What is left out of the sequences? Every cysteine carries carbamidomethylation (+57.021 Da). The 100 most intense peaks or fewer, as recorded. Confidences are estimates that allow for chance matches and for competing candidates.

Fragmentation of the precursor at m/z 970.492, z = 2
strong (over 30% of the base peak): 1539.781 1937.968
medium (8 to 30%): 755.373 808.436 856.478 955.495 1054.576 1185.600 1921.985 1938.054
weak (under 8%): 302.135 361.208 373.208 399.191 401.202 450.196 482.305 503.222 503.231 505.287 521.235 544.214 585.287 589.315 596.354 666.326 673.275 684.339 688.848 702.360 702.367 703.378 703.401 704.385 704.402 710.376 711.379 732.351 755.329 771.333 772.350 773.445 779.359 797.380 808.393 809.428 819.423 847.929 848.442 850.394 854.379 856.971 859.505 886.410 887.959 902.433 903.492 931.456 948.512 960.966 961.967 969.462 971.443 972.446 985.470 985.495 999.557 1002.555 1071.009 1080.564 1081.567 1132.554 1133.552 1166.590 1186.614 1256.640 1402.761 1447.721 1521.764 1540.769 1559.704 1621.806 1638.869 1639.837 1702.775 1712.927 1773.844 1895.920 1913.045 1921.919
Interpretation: VSDVPWAMVFPN(+0.98)GGPLPR
Assignment confidence: 98%
Calculated monoisotopic mass: 1938.9662 Da
Explained intensity: 35%
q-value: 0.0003
Precursor neutral mass: 1938.969 Da
Order not fixed by the main ion series: V1-D3, P5-W6, P11-N12, P15-R18
Peak annotations: b3 302.14, a4 373.21, int SDVP 399.19, b4 401.20, y4 482.31, int PWAMV 585.29, y6 596.35, b6-H2O 666.33, b6 684.34, int PWAMVF 732.35, b7 755.37, y8 808.44, b8 886.41, y9 955.50, b9 985.47, y10 1054.58, b10 1132.55, b10 iso1 1133.55, y11 1185.60, y11 iso1 1186.61, y12 1256.64, y14 1539.78, y15-NH3 1621.81, y15 1638.87

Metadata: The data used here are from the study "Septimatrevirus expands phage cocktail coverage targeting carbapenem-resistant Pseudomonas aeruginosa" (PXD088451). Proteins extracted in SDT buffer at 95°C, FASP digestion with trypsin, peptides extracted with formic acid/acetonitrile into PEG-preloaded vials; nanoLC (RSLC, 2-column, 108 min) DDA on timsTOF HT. The enzyme used for digestion was trypsin. Spectra were acquired on timsTOF HT.